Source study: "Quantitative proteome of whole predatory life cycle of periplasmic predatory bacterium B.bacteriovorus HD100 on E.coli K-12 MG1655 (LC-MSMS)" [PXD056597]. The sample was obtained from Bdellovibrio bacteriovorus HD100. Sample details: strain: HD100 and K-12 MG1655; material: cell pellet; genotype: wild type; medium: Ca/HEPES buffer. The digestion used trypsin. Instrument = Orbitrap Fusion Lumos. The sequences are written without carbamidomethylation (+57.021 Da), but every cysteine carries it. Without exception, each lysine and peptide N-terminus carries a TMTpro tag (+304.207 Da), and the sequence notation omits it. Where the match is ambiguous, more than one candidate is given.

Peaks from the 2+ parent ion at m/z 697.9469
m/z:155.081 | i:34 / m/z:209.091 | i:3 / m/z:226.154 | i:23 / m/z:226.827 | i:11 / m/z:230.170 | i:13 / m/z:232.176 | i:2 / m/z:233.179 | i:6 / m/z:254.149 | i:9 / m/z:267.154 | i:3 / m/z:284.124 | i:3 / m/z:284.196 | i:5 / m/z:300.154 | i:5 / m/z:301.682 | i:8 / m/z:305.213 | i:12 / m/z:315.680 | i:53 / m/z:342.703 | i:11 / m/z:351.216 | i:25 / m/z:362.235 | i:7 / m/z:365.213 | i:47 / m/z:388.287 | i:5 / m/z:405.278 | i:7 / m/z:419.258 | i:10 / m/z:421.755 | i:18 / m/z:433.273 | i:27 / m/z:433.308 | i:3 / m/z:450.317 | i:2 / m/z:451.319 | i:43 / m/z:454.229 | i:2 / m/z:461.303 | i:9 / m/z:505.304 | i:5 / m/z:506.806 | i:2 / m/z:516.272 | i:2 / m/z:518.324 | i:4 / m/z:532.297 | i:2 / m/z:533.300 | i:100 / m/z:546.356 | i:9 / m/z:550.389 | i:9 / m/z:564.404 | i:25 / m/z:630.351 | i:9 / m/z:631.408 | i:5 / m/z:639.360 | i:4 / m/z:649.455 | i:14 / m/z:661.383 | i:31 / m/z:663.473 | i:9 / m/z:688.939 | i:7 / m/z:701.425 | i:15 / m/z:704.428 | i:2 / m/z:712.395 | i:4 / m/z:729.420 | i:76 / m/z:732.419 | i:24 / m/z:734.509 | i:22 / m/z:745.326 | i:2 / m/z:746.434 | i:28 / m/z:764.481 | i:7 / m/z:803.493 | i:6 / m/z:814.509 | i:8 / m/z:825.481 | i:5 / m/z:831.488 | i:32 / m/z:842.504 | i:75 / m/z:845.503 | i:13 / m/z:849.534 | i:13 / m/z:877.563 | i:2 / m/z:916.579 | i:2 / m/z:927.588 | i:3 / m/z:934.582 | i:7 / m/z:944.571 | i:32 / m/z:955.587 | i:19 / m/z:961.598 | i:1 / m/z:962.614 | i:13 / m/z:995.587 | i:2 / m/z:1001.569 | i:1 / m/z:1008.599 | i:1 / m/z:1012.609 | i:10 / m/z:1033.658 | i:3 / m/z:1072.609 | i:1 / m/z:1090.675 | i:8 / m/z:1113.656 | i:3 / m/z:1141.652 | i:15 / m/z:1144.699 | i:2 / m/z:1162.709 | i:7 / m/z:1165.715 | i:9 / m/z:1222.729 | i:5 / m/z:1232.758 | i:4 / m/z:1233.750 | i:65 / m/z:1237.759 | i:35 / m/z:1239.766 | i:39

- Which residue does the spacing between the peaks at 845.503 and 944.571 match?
  The observed gap, 99.068, agrees with the residue mass of valine (V), 99.068.

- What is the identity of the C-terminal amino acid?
  K, that is, lysine.

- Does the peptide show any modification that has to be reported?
  No.

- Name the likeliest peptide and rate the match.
  GVGLDVVK (confidence 0.99)

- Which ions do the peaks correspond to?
  451.319 y1
550.389 y2
649.455 y3
764.481 y4
877.563 y5
934.582 y6
1033.658 y7
362.235 b1
461.303 b2
518.324 b3
631.408 b4
746.434 b5
845.503 b6
944.571 b7
916.579 y6-H2O
433.308 a2
688.939 precursor-H2O++
305.213 cleaved tag
Probably co-isolated: QIDAVLK (2+), giving b2 546.356, y2 564.404, b3 661.383, y3 663.473, b4 732.419, y4 734.509, b5 831.488, y5 849.534, y6 962.614